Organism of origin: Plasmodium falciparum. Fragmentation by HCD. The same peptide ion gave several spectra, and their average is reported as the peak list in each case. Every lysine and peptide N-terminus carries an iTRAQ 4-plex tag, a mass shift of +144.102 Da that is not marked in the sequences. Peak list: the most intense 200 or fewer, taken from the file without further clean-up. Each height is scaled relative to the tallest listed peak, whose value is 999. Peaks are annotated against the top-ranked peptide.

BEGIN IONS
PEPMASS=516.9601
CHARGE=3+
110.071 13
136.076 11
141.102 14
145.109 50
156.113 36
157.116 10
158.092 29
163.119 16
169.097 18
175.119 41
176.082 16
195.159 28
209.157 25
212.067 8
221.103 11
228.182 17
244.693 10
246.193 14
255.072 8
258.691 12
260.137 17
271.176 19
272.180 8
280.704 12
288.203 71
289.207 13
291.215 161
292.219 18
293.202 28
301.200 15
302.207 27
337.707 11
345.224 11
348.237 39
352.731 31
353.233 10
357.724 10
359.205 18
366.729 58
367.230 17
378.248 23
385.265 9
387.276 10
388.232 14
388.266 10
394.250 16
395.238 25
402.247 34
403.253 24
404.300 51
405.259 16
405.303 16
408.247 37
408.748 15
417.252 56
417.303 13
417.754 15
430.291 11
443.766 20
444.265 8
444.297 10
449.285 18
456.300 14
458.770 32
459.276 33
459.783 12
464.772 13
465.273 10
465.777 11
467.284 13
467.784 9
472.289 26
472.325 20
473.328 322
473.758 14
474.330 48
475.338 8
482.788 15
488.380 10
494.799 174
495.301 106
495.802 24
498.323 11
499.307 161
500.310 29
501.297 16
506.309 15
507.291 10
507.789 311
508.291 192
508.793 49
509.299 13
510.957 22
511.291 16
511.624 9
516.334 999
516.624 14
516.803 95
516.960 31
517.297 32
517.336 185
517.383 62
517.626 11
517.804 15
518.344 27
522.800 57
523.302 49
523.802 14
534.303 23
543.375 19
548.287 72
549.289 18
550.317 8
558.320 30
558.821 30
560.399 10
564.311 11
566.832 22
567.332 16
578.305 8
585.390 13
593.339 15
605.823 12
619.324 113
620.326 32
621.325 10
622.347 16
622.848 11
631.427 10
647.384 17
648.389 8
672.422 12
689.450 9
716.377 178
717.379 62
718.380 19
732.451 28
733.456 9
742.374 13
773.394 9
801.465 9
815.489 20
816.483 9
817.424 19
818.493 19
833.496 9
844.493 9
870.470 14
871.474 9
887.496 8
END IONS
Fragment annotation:
  145.109 intact tag
  158.092 y1-NH3
  175.119 y1
  209.157 b1++
  258.691 b2++
  271.176 y2-NH3
  272.180 y2-NH3 iso1
  288.203 y2
  289.207 y2 iso1
  293.202 b3-H2O++
  302.207 b3++
  357.724 b4-H2O++
  366.729 b4++
  367.230 b4++ iso1
  408.247 b5-H2O++
  408.748 b5-H2O++ iso1
  417.303 b1
  488.380 a2
  501.297 b7++
  510.957 p-H2O+++
  511.291 p-H2O+++ iso1
  511.624 p-H2O+++ iso2
  516.960 p+++
  517.297 p+++ iso1
  517.626 p+++ iso2
  548.287 y4
  549.289 y4 iso1
  619.324 y5
  620.326 y5 iso1
  621.325 y5 iso2
  716.377 y6
  717.379 y6 iso1
  718.380 y6 iso2
  732.451 b4
  733.456 b4 iso1
  815.489 b5-H2O
  816.483 b5-H2O iso1
  817.424 y7
  833.496 b5
Matches:
  KVSETPAMELR (99%)
Modifications: only the fixed ones
Calculated monoisotopic mass: 1547.8585 Da
Intensity explained: 21%
Bonds covered: 9 of 10